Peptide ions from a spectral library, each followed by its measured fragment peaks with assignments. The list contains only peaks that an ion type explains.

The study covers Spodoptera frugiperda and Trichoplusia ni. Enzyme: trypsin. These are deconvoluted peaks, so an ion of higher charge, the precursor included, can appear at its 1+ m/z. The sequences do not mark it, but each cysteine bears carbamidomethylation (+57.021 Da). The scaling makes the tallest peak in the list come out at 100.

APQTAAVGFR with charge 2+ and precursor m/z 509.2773
  141.103 / 16 <a2+>
  169.097 / 14 <b2+>
  175.118 / 7 <y1+>
  198.123 / 6 <PQ-CO internal>
  226.119 / 21 <PQ internal>
  279.146 / 2 <b3-H2O+>
  297.155 / 6 <b3+>
  309.155 / 3 <PQT-H2O internal>
  327.167 / 7 <PQT internal>
  379.208 / 15 <y3+>
  398.207 / 5 <b4+>
  464.753 / 14 <y9-H2O++>
  478.277 / 17 <y4+>
  549.315 / 32 <y5+>
  620.351 / 45 <y6+>
  721.400 / 100 <y7+>
  831.446 / 25 <y8-H2O+>
  832.430 / 24 <y8-NH3+>
  849.456 / 70 <y8+>
  929.491 / 33 <y9-NH3+>
  946.512 / 65 <y9+>
Est. probability: 99%

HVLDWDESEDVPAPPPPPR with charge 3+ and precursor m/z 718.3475
  159.092 / 5 <immonium W>
  169.098 / 6 <PA internal>
  175.119 / 4 <y1+>
  282.170 / 15 <y5++>
  466.280 / 19 <y4+>
  563.332 / 26 <y5+>
  660.384 / 80 <y6+>
  731.421 / 6 <y7+>
  766.354 / 8 <b6+>
  828.474 / 100 <y8+>
  895.400 / 10 <b7+>
  1226.491 / 65 <b10+>
  1325.569 / 20 <b11+>
Est. probability: 99%

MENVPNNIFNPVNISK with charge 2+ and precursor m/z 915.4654
  212.102 / 4 <PN internal>
  233.096 / 9 <a2+>
  234.146 / 9 <y2+>
  244.093 / 6 <EN internal>
  261.091 / 44 <b2+>
  311.171 / 14 <NVP internal>
  326.145 / 15 <PNN internal>
  343.160 / 4 <ENV internal>
  375.134 / 100 <b3+>
  424.257 / 5 <PVNI internal>
  439.228 / 11 <PNNI internal>
  446.208 / 22 <a4+>
  461.272 / 6 <y4+>
  474.203 / 10 <b4+>
  586.304 / 10 <PNNIF internal>
  657.394 / 59 <y6+>
  700.344 / 13 <PNNIFN internal>
  754.412 / 5 <y7-NH3+>
  771.439 / 15 <y7+>
  918.506 / 31 <y8+>
  1031.584 / 6 <y9+>
  1339.700 / 13 <y12-NH3+>
  1356.733 / 68 <y12+>
Est. probability: 99%